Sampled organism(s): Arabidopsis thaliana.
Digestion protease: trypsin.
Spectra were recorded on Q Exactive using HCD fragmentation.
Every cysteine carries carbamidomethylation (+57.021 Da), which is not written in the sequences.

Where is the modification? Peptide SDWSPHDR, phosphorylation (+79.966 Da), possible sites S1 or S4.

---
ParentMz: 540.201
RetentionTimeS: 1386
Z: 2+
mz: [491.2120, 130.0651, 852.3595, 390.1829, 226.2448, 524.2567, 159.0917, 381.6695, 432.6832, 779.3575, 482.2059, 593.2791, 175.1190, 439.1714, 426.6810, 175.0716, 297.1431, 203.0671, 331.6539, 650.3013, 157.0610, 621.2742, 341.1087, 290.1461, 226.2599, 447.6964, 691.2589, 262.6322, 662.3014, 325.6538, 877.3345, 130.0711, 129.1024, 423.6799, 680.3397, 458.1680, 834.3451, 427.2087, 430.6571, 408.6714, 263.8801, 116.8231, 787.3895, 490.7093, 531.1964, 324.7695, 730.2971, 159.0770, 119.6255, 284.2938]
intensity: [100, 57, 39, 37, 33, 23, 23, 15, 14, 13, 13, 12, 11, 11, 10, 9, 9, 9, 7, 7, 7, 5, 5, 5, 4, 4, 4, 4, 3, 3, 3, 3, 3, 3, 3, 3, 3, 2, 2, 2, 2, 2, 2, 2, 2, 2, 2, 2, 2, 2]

Looking at b2 at 203.0671, y6++ at 439.1714 and y5 at 691.2589, the match is with S4, not with S1. It is on S4, making the peptide SDWS[+79.9663]PHDR.

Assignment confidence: secure, 99%
What each peak is: 159.09 is immonium W; 175.07 is a2; 175.12 is y1; 203.07 is b2; 262.63 is y4++; 290.15 is y2; 297.14 is y5-H3PO4++; 390.18 is y6-H3PO4++; 427.21 is y3; 430.66 is y6-NH3++; 439.17 is y6++; 447.70 is y7-H3PO4++; 458.17 is b4-H3PO4; 491.21 is prec-H3PO4++; 524.26 is y4; 531.20 is prec-H2O++; 593.28 is y5-H3PO4; 691.26 is y5; 779.36 is y6-H3PO4; 877.33 is y6